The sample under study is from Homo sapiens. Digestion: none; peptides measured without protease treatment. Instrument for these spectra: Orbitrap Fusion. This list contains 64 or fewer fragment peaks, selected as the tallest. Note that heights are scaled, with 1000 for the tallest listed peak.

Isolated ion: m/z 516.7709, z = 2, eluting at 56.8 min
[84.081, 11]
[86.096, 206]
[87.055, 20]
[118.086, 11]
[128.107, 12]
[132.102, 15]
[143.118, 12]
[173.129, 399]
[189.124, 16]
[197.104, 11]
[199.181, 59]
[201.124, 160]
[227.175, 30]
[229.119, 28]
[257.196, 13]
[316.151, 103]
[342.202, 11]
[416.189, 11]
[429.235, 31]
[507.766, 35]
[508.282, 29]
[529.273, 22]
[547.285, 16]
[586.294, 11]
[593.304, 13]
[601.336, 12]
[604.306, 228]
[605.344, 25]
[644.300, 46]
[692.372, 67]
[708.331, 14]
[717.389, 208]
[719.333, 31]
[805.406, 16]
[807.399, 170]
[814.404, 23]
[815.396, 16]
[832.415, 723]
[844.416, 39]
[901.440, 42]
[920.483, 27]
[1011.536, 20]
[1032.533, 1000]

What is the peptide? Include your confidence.
- SLDLGRSDGL (prob. 99%)

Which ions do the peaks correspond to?
1032.533 (precursor); 832.415 (y8); 173.129 (a2); 604.306 (y6); 717.389 (y7); 86.096 (imm L/I); 201.124 (b2); 316.151 (b3); 901.440 (b9); 844.416 (b8); 507.766 (precursor-H2O++); 429.235 (b4); 229.119 (LD internal); 814.404 (y8-H2O); 529.273 (y5-H2O); 815.396 (y8-NH3); 189.124 (y2); 547.285 (y5); 132.102 (y1); 586.294 (y6-H2O); 416.189 (GRSD internal)
Further peaks fit a co-eluting peptide: LLDSPYARV [z=2] - 118.086 (y1); 227.175 (b2); 342.202 (b3); 605.344 (y5); 692.372 (y6); 807.399 (y7); 920.483 (y8)